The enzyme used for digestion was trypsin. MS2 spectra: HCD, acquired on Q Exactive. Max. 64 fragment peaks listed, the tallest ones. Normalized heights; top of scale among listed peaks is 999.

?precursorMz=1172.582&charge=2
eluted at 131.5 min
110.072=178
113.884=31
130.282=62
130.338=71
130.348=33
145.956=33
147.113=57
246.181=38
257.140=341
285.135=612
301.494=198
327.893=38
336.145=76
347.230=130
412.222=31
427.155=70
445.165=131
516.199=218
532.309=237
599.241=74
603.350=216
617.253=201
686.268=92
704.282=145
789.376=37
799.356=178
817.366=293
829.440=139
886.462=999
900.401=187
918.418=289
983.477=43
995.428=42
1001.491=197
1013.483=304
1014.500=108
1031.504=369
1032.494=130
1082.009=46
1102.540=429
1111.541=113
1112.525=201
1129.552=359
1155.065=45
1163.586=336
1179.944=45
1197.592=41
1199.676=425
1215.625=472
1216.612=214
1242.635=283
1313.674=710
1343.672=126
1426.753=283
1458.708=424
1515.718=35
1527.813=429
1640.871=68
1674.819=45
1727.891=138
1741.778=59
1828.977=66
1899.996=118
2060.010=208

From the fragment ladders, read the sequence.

The precursor at m/z 1172.582 with charge 2+ has a neutral mass of 2343.149 Da.

Beginning at water plus a proton (19.018), read the y ions from the C-terminus:
y1 147.113: +128.095 = K
y2 246.181: +99.068 = V
y3 347.230: +101.049 = T
y5 532.309: +185.079 = a gap (could be A + N, or G + Q, in either order)
y6 603.350: +71.041 = A
y8 829.440: +226.090 = a gap (could be E + P, in either order)
y9 886.462: +57.022 = G
y10 1001.491: +115.029 = D
y11 1129.552: +128.061 = Q
y12 1242.635: +113.083 = L/I
y13 1313.674: +71.039 = A
y14 1426.753: +113.079 = L/I
y15 1527.813: +101.060 = T
y? 1828.977: +301.164 = residues not identified by this step
y? 1899.996: +71.019 = A
y? 2060.010: +160.014 = C(+57.02)
MH+ minus the last y ion: 284.15 = a gap (could be F + H, or Q + R, in either order)

b series read N-terminus first; origin at a proton (1.007):
b2 285.135: +284.128 = a gap (could be F + H, in either order)
b3 445.165: +160.030 = C(+57.02)
b4 516.199: +71.034 = A
b5 617.253: +101.054 = T
b6 704.282: +87.029 = S
b7 817.366: +113.084 = L/I
b8 918.418: +101.052 = T
b9 1031.504: +113.086 = L/I
b10 1102.540: +71.036 = A
b11 1215.625: +113.085 = L/I
b12 1343.672: +128.047 = Q
b13 1458.708: +115.036 = D
b14 1515.718: +57.010 = G

So far the sequence reads (284.128 Da)C[Carbamidomethyl]ATSLTLALQDG(226.090 Da)A(185.079 Da)TVK, with masses in place of the unread parts. Each L may be isoleucine.

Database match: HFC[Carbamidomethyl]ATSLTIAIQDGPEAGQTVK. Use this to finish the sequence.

284.128 = HF (calculated 284.127)
226.090 = PE (calculated 226.095)
185.079 = GQ (calculated 185.080)
Whole peptide: calculated 2343.153 Da, measured 2343.149.

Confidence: 0.99
Fragment ions: 110.072 is imm(H); 147.113 is y(1); 246.181 is y(2); 257.140 is a(2); 285.135 is b(2); 347.230 is y(3); 427.155 is b(3)-H2O; 445.165 is b(3); 516.199 is b(4); 532.309 is y(5); 599.241 is b(5)-H2O; 603.350 is y(6); 617.253 is b(5); 686.268 is b(6)-H2O; 704.282 is b(6); 789.376 is a(7); 799.356 is b(7)-H2O; 817.366 is b(7); 829.440 is y(8); 886.462 is y(9); 900.401 is b(8)-H2O; 918.418 is b(8); 983.477 is y(10)-H2O; 1001.491 is y(10); 1013.483 is b(9)-H2O; 1031.504 is b(9); 1102.540 is b(10); 1111.541 is y(11)-H2O; 1112.525 is y(11)-NH3; 1129.552 is y(11); 1163.586 is precursor-H2O++; 1197.592 is b(11)-H2O; 1215.625 is b(11); 1242.635 is y(12); 1313.674 is y(13); 1343.672 is b(12); 1426.753 is y(14); 1458.708 is b(13); 1515.718 is b(14); 1527.813 is y(15); 1640.871 is y(16); 1828.977 is y(18); 1899.996 is y(19); 2060.010 is y(20)